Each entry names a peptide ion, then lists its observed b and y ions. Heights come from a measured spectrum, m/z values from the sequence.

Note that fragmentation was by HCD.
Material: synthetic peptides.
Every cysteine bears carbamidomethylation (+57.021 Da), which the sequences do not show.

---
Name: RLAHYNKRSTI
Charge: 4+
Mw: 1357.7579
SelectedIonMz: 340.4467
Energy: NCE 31
mzs: [132.102, 239.648, 240.145, 270.192, 321.180, 340.186, 341.230, 347.202, 359.714, 376.212, 378.201, 409.895, 441.246, 442.248, 476.283, 478.288, 509.775, 604.378, 641.352, 718.421, 881.484]
intensities: [14, 25, 7, 27, 2, 2, 100, 3, 2, 2, 8, 5, 3, 2, 5, 71, 3, 7, 3, 8, 4]
label: ["y1", "b4^2+", "y6^3+", "b2", "b5^2+", "y8^3+", "b3", "b8^3+", "y6^2+", "b9^3+", "b6^2+", "b10^3+", "y7^2+", "b7^2+", "y4", "b4", "y8^2+", "y5", "b5", "y6", "y7"]

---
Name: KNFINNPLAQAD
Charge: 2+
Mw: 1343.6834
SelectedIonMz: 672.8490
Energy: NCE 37
mzs: [134.045, 205.082, 243.145, 333.140, 366.195, 390.214, 404.178, 414.722, 471.264, 503.298, 606.330, 614.314, 617.341, 731.383, 828.436, 941.520, 1012.557, 1140.616]
intensities: [40, 24, 5, 6, 27, 7, 3, 12, 1, 10, 1, 6, 14, 100, 3, 11, 10, 1]
label: ["y1", "y2", "b2", "y3", "b6^2+", "b3", "y4", "b7^2+", "b8^2+", "b4", "b11^2+", "y6", "b5", "b6", "b7", "b8", "b9", "b10"]

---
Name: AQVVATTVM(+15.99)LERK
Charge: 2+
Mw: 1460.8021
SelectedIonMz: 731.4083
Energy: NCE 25
mzs: [200.103, 299.171, 303.214, 398.240, 469.277, 582.326, 631.860, 892.492, 993.540, 1064.577, 1163.645, 1262.714]
intensities: [100, 100, 20, 40, 20, 60, 80, 40, 60, 100, 80, 40]
label: ["b2", "b3", "y2", "b4", "b5", "y10^2+", "y11^2+", "y7", "y8", "y9", "y10", "y11"]